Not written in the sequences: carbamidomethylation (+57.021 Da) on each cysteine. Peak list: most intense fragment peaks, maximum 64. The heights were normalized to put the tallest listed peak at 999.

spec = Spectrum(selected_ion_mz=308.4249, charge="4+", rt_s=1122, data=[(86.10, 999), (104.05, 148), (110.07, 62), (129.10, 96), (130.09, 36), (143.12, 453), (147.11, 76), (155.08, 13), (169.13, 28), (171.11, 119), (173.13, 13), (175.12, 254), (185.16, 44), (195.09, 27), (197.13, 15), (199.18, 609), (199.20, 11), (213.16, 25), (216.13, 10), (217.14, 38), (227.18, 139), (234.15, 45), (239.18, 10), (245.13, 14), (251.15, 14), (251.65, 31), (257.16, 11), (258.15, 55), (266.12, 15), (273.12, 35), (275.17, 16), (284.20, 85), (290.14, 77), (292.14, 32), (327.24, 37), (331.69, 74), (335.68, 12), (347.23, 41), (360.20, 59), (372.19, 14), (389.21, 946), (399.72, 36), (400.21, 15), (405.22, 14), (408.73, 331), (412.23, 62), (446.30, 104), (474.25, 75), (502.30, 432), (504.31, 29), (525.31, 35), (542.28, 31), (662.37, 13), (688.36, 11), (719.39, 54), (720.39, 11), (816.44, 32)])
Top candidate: IGIMPGHIHQK [almost certain]
Modifications: none
Matched intensity: 51%
Organism: Psylliodes chrysocephalus
Measured neutral mass: 1229.670 Da
Explained peaks:
* 86.10 = immonium L/I
* 143.12 = a2
* 408.73 = y7^2+
* 104.05 = immonium M
* 171.11 = b2
* 129.10 = y1-18
* 284.20 = b3
* 147.11 = y1
* 474.25 = y8^2+
* 331.69 = y5^2+
* 110.07 = immonium H
* 412.23 = y3
* 360.20 = y6^2+
* 258.15 = y2-17
* 719.39 = y6
* 217.14 = int(IM-28)
* 130.09 = y1-17
* 525.31 = y4
* 292.14 = int(PGH)
* 816.44 = y7
* 542.28 = int(PGHIH)
* 195.09 = int(GH)
* 275.17 = y2
* 266.12 = int(HQ)
* 400.21 = y7-17^2+
* 245.13 = int(IM)
* 405.22 = int(PGHI)
* 251.15 = int(HI)
* 662.37 = y5
* 155.08 = int(PG)
* 688.36 = b7-18
* 257.16 = y2-18

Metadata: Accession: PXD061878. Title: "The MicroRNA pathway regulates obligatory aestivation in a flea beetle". Source species: Psylliodes chrysocephalus. Experimental condition: material: whole body, adult females (pool of 4). Digestion was done with trypsin. Instrument: Q Exactive, HCD.